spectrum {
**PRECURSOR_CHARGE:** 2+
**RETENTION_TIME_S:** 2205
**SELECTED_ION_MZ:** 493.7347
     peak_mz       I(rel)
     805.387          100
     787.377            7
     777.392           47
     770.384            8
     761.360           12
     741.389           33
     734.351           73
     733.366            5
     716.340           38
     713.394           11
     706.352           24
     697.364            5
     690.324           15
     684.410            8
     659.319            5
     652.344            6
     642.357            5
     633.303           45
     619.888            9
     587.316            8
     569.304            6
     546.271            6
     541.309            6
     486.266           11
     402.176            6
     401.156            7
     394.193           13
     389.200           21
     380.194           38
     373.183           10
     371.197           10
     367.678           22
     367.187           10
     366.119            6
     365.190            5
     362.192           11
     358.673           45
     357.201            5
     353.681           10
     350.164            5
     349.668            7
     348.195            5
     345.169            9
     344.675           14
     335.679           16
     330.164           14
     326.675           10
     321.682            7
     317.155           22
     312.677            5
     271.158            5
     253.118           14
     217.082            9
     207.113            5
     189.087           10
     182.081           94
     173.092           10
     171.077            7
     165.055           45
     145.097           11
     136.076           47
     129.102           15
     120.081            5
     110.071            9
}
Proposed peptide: SERLM(ox)TAY
Posterior probability: 99%
Alternative assignments: -
Mods: oxidation on M5
Molecular formula: C41H67N11O15S
Calculated monoisotopic mass: 985.4539 Da
Mass error: +1.0 ppm
Intensity explained: 63%
Backbone bonds with an ion: 6 of 7
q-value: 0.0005
Source protein: Protein sel-1 homolog 1 (SEL1L, Q9UBV2)
Position in protein: 556-563
Species: Homo sapiens
Precursor neutral mass: 985.455 Da
Fragment assignments:
182.081,y1
253.118,y2
770.384,y6
217.082,b2
373.183,b3
486.266,b4
633.303,b5
317.155,b5++
734.351,b6
367.678,b6++
805.387,b7
569.304,b5-CH4SO
716.340,b6-H2O
358.673,b6-H2O++
741.389,b7-CH4SO
787.377,b7-H2O
394.193,b7-H2O++
189.087,a2
706.352,a6
777.392,a7
145.097,TA-CO internal
173.092,TA internal
546.271,ERLM(ox) internal
136.076,Y immonium

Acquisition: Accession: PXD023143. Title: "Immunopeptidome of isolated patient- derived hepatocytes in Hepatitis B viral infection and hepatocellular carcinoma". Source organism: Homo sapiens. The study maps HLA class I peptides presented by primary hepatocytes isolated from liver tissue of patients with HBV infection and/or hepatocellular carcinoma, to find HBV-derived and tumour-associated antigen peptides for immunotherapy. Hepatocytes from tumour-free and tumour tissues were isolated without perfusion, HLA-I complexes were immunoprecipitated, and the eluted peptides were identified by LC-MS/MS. Sample details: extract: HLA-I bound peptides (immunoprecipitation). The peptides went into the measurement without being digested by a protease. Mass spectrometer Orbitrap Fusion Lumos, fragmentation HCD.